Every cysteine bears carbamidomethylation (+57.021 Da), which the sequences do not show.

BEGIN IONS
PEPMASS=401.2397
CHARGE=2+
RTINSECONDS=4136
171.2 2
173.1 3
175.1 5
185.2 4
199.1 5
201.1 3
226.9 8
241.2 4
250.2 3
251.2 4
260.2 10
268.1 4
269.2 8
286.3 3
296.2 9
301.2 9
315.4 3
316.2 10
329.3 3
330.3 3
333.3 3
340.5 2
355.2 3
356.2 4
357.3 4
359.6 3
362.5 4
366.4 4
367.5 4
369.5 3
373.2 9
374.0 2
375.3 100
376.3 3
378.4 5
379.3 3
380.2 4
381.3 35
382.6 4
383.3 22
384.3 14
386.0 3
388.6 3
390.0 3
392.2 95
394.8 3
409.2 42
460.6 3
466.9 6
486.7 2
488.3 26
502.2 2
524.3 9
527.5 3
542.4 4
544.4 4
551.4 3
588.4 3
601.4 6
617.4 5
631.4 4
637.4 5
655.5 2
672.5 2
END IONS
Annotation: 173.1 -> a2 | 201.1 -> b2 | 260.2 -> y2 | 286.3 -> a3 | 296.2 -> b3-H2O | 301.2 -> y5^2 | 375.3 -> y3 | 376.3 -> y3 iso1 | 392.2 -> p-H2O^2 | 409.2 -> b4-H2O | 488.3 -> y4 | 524.3 -> b5-H2O | 542.4 -> b5 | 601.4 -> y5 | 637.4 -> b6-H2O | 672.5 -> y6
Top candidate: EALIDLK, probability 0.99
Modified residues: none | Elemental formula: C36H64N8O12 | Monoisotopic mass: 800.4644 Da | Share of listed intensity explained: 57% | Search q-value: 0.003 | Observed mass: 800.465 Da | Stretches of unproven order: L6-K7

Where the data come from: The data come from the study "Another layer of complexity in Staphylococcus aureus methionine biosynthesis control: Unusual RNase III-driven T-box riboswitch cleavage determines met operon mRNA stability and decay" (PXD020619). Sample origin: Staphylococcus aureus subsp. aureus str. Newman. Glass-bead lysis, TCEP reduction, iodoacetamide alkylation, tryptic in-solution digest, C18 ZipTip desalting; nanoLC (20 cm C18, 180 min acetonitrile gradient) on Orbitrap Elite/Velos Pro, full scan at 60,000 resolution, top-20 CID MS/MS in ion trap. Proteolysis: trypsin. The fragments were produced by CID. Expect fragment mass errors of up to 0.5 m/z.